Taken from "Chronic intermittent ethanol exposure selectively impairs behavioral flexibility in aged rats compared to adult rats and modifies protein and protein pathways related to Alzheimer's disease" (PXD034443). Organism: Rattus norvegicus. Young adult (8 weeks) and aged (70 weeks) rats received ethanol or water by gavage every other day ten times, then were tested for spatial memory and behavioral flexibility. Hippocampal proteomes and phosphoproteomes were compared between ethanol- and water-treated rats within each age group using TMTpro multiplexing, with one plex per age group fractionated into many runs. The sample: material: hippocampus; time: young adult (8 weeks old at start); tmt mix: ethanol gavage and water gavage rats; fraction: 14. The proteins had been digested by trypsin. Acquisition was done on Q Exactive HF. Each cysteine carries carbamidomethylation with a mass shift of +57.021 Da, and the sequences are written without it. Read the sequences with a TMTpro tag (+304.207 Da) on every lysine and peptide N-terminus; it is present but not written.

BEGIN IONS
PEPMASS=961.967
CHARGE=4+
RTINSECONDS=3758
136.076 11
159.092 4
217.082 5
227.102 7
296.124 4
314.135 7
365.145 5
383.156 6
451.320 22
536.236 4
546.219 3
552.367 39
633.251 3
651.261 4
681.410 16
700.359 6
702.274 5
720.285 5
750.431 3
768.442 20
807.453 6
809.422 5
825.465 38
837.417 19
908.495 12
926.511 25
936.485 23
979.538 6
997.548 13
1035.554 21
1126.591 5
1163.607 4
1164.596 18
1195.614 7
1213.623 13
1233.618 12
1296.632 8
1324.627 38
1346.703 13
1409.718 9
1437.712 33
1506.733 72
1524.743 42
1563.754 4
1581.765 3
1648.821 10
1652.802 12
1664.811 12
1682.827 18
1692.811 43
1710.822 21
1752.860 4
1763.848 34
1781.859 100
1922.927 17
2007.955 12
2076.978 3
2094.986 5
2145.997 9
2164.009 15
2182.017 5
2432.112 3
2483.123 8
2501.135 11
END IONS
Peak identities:
451.32 → y1
552.37 → y2
681.41 → y3
768.44 → y4
825.47 → y5
926.51 → y6
997.55 → y7
1126.59 → y8
1213.62 → y9
700.36 → b3
837.42 → b4
936.49 → b5
1035.55 → b6
1164.60 → b7
1324.63 → b8
1437.71 → b9
1524.74 → b10
1710.82 → b11
1781.86 → b12
2007.96 → b14
2094.99 → b15
2182.02 → b16
2432.11 → b18
750.43 → y4-18
807.45 → y5-18
908.50 → y6-18
979.54 → y7-18
1195.61 → y9-18
1506.73 → b10-18
1692.81 → b11-18
1763.85 → b12-18
2076.98 → b15-18
2164.01 → b16-18
2501.14 → b19-18
809.42 → a4
1296.63 → a8
1409.72 → a9
1682.83 → a11
1922.93 → p^2
217.08 → internal ES
227.10 → internal PE
296.12 → internal PES-18
314.14 → internal PES
651.26 → internal PESSYS
136.08 → immonium Y
159.09 → immonium W
Proposed peptide: EHEHVVECISWAPESSYSSISEATGSETK
P(correct): 0.99
Formula: C153[13C]14H256N38[15N]4O59S | Theoretical neutral mass: 3843.8395 Da | Explained intensity: 87% | Precursor neutral mass: 3843.839 Da